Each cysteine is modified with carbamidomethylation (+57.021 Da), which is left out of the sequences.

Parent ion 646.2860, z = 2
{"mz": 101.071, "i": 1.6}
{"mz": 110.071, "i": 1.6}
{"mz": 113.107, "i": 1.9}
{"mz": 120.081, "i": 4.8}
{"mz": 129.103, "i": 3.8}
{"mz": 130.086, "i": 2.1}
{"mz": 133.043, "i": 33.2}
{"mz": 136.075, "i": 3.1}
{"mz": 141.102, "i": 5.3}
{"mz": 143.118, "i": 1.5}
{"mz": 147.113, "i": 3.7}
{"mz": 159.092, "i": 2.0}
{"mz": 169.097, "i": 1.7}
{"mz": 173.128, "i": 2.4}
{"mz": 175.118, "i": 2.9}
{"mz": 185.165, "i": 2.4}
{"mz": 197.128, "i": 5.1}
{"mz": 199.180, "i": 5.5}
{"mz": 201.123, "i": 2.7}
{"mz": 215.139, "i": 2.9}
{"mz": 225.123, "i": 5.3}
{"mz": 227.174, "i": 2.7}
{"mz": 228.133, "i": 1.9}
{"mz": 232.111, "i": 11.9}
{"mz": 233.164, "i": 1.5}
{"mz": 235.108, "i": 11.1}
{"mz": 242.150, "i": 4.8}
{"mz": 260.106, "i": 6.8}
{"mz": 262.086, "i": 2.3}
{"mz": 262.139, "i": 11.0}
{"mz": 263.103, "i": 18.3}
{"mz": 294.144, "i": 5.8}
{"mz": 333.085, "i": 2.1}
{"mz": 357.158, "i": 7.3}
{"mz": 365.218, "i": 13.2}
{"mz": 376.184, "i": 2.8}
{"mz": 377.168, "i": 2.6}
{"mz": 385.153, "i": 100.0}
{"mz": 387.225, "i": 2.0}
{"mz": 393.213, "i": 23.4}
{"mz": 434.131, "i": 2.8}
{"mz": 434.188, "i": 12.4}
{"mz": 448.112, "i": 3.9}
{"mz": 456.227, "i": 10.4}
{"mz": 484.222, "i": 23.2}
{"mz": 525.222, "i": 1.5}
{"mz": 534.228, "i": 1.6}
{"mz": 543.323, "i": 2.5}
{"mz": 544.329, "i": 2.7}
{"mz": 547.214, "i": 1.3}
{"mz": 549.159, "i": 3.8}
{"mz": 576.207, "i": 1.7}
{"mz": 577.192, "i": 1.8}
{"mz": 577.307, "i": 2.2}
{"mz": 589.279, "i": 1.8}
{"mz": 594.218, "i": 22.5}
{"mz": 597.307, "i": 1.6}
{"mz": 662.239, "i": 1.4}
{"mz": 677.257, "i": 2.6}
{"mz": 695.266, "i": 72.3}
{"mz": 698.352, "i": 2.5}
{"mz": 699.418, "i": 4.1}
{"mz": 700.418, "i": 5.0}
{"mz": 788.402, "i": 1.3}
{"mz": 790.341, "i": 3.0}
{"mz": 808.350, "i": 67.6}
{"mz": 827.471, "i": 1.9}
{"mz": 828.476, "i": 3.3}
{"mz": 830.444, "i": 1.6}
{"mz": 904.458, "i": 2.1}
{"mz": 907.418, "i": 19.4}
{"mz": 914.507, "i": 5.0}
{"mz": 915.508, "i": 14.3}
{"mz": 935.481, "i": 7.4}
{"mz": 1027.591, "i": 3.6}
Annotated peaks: 101.071 = immonium Q; 129.103 = y1-H2O; 130.086 = y1-NH3; 133.043 = immonium C(cam); 147.113 = y1; 197.128 = a2; 215.139 = internal IT; 225.123 = b2; 232.111 = internal CV-CO; 260.106 = internal CV; 262.086 = internal TC; 262.139 = y2; 333.085 = internal CGD; 357.158 = a3; 377.168 = y3; 385.153 = b3; 434.131 = internal TCGD; 434.188 = y4; 448.112 = internal CGDD; 456.227 = a4; 484.222 = b4; 525.222 = y9-H2O(2+); 534.228 = y9(2+); 576.207 = y5-H2O; 577.192 = y5-NH3; 594.218 = y5; 597.307 = b5; 677.257 = y6-H2O; 695.266 = y6; 698.352 = b6; 790.341 = y7-H2O; 808.350 = y7; 907.418 = y8
Call: (-17.03)-QLCVITCGDDK, probability 99%
PTMs: cyclisation to pyroglutamate on the N-terminus
Formula: C52H86N14O20S2
Error: -0.8 ppm
Bonds covered: 9 of 10
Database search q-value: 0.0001
Measured neutral mass: 1290.557 Da
Residues whose order the peaks leave open: Q1-L2

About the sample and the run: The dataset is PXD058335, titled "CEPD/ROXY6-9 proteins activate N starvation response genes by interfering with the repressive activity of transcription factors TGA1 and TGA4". Derived from Arabidopsis thaliana. Sample details: strain: Col-0; material: root; treatment: biotin 150 µM, 1 h; extract: streptavidin pull-down of biotinylated proteins. The digesting enzyme was trypsin. Spectrometer: Q Exactive HF. Processing: isotope clusters collapsed and converted to charge 1; other peaks left as measured.